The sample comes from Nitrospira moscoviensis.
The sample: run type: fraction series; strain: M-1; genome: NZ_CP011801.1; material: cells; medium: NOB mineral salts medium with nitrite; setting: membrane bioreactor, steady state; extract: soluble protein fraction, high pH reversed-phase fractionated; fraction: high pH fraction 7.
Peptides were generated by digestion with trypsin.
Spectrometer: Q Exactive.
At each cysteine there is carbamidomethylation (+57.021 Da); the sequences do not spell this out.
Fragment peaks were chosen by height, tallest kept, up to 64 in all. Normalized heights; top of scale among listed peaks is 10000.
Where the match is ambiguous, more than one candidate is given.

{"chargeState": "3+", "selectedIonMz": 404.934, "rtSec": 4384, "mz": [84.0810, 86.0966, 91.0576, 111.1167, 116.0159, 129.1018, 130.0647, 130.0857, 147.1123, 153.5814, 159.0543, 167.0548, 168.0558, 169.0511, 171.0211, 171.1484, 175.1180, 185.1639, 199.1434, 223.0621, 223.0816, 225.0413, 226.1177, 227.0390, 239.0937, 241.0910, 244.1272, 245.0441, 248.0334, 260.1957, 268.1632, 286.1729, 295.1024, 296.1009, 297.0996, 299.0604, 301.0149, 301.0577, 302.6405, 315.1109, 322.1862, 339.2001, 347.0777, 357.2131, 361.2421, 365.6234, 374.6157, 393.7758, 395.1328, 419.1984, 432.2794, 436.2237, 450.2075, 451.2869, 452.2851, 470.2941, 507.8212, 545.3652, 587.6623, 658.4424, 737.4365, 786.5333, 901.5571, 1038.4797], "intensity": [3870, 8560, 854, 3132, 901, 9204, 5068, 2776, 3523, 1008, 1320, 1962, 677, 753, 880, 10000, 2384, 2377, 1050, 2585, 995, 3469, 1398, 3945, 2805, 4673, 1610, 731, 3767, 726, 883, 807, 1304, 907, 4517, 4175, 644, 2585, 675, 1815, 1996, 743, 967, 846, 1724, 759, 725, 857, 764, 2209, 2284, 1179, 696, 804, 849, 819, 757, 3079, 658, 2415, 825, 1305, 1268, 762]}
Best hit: VVLDKLLATLK (very high, 99%)
Calculated monoisotopic mass: 1211.7853 Da
Intensity explained: 42%
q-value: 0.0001
Taxon: Nitrospira moscoviensis
Stretches of unproven order: none
Annotated peaks:
* 147.1123 = y1
* 260.1957 = y2
* 361.2421 = y3
* 432.2794 = y4
* 545.3652 = y5
* 658.4424 = y6
* 786.5333 = y7
* 393.7758 = y7(2+)
* 901.5571 = y8
* 451.2869 = y8(2+)
* 199.1434 = b2
* 129.1018 = y1-18
* 130.0857 = y1-17
* 171.1484 = a2
* 268.1632 = int. LAT-18
* 286.1729 = int. LAT
* 357.2131 = int. LDK
* 470.2941 = int. LDKL
* 84.0810 = immonium K-17
* 86.0966 = immonium L/I